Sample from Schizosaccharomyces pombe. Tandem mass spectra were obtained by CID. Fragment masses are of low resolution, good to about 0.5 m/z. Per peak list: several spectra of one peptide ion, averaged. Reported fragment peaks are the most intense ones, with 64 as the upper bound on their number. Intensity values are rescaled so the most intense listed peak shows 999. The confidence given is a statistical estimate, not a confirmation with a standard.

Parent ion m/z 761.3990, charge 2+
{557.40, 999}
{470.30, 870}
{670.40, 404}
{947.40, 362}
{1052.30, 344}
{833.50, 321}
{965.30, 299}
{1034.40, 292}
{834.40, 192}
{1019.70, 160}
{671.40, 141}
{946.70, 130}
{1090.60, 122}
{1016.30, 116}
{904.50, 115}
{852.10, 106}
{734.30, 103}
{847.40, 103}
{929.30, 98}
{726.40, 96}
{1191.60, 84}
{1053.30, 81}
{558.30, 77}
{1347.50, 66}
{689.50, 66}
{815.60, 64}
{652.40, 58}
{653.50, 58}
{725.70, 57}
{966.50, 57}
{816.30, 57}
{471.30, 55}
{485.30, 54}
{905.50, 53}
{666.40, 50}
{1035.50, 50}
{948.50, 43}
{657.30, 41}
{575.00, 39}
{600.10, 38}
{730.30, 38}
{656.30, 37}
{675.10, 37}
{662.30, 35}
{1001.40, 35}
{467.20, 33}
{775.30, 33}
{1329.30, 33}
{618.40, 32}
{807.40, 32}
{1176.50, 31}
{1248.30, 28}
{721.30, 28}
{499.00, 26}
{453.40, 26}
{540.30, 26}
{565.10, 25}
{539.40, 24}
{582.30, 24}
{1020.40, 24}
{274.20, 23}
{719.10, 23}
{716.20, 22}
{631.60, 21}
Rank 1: ATSATADAYLSPVVR (confidence 0.99)
Elemental formula: C66H108N18O23
Monoisotopic mass: 1520.7835 Da
Explained intensity: 75%
Bond coverage: 10 of 14
Protein: Uncharacterized protein C11D3.15 (SPAC11D3.15, Q10094)
Location: 240-254
Residues the ladder does not order: A1-A4, P12-V13
Fragment annotation: 274.20 -> y2, 470.30 -> y4, 557.40 -> y5, 670.40 -> y6, 833.50 -> y7, 904.50 -> y8, 1019.70 -> y9, 1090.60 -> y10, 1191.60 -> y11, 618.40 -> b7, 852.10 -> b9, 965.30 -> b10, 1052.30 -> b11, 1347.50 -> b14, 539.40 -> y5-H2O, 540.30 -> y5-NH3, 652.40 -> y6-H2O, 815.60 -> y7-H2O, 1001.40 -> y9-H2O, 485.30 -> b6-H2O, 600.10 -> b7-H2O, 947.40 -> b10-H2O, 1034.40 -> b11-H2O, 471.30 -> y4 isotope, 558.30 -> y5 isotope, 671.40 -> y6 isotope, 905.50 -> y8 isotope, 948.50 -> b10-H2O isotope, 1035.50 -> b11-H2O isotope, 1053.30 -> b11 isotope